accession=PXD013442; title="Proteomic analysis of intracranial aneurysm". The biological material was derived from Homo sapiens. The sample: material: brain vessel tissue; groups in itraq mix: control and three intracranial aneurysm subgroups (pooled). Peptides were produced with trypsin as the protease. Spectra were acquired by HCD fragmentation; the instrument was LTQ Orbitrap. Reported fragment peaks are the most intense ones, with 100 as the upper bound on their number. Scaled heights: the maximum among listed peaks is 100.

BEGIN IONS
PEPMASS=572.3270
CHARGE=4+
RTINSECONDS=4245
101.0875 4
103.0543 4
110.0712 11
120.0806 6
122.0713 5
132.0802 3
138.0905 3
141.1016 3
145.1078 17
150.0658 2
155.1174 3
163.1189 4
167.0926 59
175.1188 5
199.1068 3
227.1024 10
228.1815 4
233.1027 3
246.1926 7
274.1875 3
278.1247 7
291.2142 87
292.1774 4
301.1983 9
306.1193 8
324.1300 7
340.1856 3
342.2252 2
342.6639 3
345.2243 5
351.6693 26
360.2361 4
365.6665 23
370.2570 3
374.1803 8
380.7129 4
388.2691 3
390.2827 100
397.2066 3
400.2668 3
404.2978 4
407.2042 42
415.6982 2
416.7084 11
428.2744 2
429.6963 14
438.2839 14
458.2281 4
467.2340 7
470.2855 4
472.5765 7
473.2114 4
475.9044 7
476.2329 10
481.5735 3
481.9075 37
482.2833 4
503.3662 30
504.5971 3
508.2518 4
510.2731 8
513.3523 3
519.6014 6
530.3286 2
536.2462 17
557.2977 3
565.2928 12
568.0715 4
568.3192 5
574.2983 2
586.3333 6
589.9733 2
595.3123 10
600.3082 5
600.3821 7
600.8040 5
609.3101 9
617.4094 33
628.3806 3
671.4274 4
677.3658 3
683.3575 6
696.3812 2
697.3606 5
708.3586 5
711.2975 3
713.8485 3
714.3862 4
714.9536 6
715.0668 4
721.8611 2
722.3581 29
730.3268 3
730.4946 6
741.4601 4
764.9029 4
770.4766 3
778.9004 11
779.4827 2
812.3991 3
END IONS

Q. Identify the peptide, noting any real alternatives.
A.
1. [+144.1021]-FDEH[+57.0215]QSK[+144.1021]PEILNLVK[+144.1021] (prob. 90%)

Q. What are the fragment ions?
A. 110.0712 (H immonium), 120.0806 (F immonium), 145.1078 (intact tag), 199.1068 (int(PE-CO)), 227.1024 (int(PE)), 274.1875 (y1-NH3), 291.2142 (y1), 292.1774 (b1), 306.1193 (int(EH[+57.0215]-H2O)), 324.1300 (int(EH[+57.0215])), 340.1856 (int(PEI)), 342.2252 (int(SK[+144.1021]-H2O)), 360.2361 (int(SK[+144.1021])), 365.6665 (b4++), 370.2570 (int(K[+144.1021]P)), 390.2827 (y2), 407.2042 (b2), 429.6963 (b5++), 473.2114 (b6++), 481.9075 (b9+++), 503.3662 (y3), 508.2518 (a3), 519.6014 (b10+++), 536.2462 (b3), 557.2977 (b11+++), 568.0715 (p-NH3++++), 568.3192 (p-NH3++++ 13C), 586.3333 (int(SK[+144.1021]PE)), 595.3123 (b12+++), 600.3082 (b7-H2O++), 600.3821 (y4-NH3), 609.3101 (b7++), 617.4094 (y4), 713.8485 (b9-NH3++), 714.9536 (y10++), 722.3581 (b9++), 730.3268 (b4), 730.4946 (y5), 770.4766 (y11-NH3++), 778.9004 (b10++)

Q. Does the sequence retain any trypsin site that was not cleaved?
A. It has none.

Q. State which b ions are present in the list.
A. b1, b2, b3, b4, b5, b6, b7, b9, b10, b11 and b12.

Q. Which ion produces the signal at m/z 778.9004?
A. Ion b10++ is the peak at m/z 778.9004: the first 10 residues (FDEHQSKPEI), charge 2+.

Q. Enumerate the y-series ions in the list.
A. y1, y2, y3, y4, y5 and y10.